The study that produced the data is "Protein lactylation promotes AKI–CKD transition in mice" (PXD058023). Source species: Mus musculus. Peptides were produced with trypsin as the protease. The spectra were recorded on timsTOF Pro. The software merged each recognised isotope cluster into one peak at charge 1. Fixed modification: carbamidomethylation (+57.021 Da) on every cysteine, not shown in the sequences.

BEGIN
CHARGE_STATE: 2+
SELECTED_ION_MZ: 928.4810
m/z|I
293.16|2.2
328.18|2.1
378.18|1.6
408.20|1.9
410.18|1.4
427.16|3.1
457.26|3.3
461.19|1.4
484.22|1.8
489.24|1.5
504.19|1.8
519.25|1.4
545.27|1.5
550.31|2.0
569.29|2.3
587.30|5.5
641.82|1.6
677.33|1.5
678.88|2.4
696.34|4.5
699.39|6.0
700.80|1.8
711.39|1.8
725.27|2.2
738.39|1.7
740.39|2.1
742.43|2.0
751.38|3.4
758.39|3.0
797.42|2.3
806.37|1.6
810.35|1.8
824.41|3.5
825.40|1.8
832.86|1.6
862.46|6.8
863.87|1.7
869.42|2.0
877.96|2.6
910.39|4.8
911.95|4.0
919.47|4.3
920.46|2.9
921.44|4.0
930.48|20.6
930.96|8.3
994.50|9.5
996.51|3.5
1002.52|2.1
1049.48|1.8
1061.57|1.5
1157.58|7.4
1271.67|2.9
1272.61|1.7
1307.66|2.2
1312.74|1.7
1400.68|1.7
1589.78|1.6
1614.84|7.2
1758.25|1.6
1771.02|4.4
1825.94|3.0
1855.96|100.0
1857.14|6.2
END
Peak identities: 696.34 is y6+, 824.41 is y7+, 994.50 is y9+, 1157.58 is y10+, 699.39 is b5+, 862.46 is b6+, 919.47 is b7+, 1307.66 is b10+, 738.39 is b12++, 806.37 is y7-H2O+, 920.46 is y8-NH3+, 489.24 is y9-NH3++, 677.33 is y11-H2O++, 1855.96 is precursor+
Peptide matches:
1) IELEK(hib)YGIQM(ox)PAFSK (0.90)
Calculated monoisotopic mass: 1854.9437 Da | Matched intensity: 51% | Bonds covered: 7 of 14 | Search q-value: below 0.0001 | Observed mass: 1854.947 Da | Residues whose order the peaks leave open: I1-K5, P11-A12, F13-K15